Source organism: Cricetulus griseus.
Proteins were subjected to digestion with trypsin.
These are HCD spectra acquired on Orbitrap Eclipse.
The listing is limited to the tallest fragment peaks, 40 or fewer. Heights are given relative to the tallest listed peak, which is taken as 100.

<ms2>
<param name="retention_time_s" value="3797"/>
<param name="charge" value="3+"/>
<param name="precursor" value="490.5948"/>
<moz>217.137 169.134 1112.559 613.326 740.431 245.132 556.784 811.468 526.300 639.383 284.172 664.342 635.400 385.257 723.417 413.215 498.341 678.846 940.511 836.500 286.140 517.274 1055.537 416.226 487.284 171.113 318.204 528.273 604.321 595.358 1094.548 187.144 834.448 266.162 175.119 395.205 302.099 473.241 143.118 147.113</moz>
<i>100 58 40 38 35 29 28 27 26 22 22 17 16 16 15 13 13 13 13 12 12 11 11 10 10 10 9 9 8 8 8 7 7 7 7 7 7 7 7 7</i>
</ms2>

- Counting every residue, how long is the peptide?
  Peptide length = 13 residues.

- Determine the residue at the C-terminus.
  Residue: lysine (K).

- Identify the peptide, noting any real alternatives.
  IMLGDEATLLEHK
Conf.: 99%

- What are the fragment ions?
  217.137 a2 | 1112.559 y10 | 613.326 y11(2+) | 740.431 y6 | 245.132 b2 | 556.784 y10(2+) | 811.468 y7 | 526.300 y4 | 639.383 y5 | 284.172 y2 | 413.215 y3 | 678.846 y12(2+) | 940.511 y8 | 286.140 internal LGD | 1055.537 y9 | 171.113 internal LG | 528.273 y9(2+) | 604.321 y11-18(2+) | 1094.548 y10-18 | 266.162 y2-18 | 395.205 y3-18 | 302.099 internal GDE | 143.118 internal LG-28 | 147.113 y1
Another precursor seems to contribute: LRDPLQIHLPLR (3+, m/z 490.97): 175.119 y1 | 385.257 y3 | 498.341 y4 | 595.358 b5 | 635.400 y5 | 723.417 b6 | 836.500 b7